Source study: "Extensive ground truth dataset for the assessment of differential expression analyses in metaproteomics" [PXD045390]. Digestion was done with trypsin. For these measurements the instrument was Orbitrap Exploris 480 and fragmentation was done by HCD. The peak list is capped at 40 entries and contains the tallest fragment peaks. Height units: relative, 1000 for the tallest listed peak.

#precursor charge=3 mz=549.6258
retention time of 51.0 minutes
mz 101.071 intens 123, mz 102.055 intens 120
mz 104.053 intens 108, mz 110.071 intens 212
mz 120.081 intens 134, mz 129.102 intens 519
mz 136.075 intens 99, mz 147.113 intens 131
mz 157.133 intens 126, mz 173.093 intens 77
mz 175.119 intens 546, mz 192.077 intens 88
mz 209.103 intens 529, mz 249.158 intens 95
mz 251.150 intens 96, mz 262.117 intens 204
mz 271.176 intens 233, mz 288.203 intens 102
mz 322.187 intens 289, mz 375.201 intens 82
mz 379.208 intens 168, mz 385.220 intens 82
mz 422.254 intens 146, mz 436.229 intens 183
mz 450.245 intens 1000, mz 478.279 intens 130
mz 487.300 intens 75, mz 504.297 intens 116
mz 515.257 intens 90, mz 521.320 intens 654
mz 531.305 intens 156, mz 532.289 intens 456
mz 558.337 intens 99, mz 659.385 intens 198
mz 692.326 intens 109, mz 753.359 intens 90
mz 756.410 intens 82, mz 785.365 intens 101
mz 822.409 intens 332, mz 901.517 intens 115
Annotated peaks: 101.071 (imm. Q), 102.055 (imm. E), 104.053 (imm. M), 175.119 (y1), 487.300 (y4), 558.337 (y5), 659.385 (y6)
Sequences that fit:
1. RLQTQETMTAQIAR - good
Formula: C67H119N23O23S
Intensity explained: 15%
Bond coverage: 4 of 13
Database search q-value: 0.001
Order not shown by the fragments: R1-M8, Q11-A13